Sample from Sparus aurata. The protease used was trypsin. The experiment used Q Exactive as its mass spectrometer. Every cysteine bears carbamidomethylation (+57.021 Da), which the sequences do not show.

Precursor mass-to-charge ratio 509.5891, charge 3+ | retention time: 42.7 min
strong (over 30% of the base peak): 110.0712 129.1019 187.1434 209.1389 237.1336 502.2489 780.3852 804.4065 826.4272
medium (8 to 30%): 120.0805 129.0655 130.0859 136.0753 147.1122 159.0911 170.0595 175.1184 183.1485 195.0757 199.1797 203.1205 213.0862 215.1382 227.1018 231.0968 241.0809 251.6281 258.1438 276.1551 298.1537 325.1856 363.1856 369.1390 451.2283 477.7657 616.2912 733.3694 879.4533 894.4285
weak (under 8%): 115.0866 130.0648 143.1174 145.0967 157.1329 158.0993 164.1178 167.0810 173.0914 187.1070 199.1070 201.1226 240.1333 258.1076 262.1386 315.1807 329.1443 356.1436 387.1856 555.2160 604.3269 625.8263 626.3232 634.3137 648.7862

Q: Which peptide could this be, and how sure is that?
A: EEQWKPINPEEK, confident, 99%

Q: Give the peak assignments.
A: 129.1019: y1-H2O | 502.2489: y4 | 826.4272: y7 | 147.1122: y1 | 159.0911: imm(W) | 241.0809: b2-H2O | 369.1390: b3-H2O | 130.0859: y1-NH3 | 276.1551: y2 | 616.2912: y5 | 258.1438: y2-H2O | 231.0968: a2 | 477.7657: y8++ | 251.6281: y4++ | 325.1856: int PIN | 894.4285: b7-NH3 | 626.3232: y10-NH3++ | 356.1436: int PEE | 387.1856: y3-H2O | 625.8263: y10-H2O++ | 555.2160: b4-H2O

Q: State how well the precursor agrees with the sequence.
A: The calculated m/z is 509.5877, so the error is +2.7 ppm.

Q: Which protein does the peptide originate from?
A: Eukaryotic translation initiation factor 4 gamma 1 (EIF4G1, A0A671XZG8), residues 721 to 732.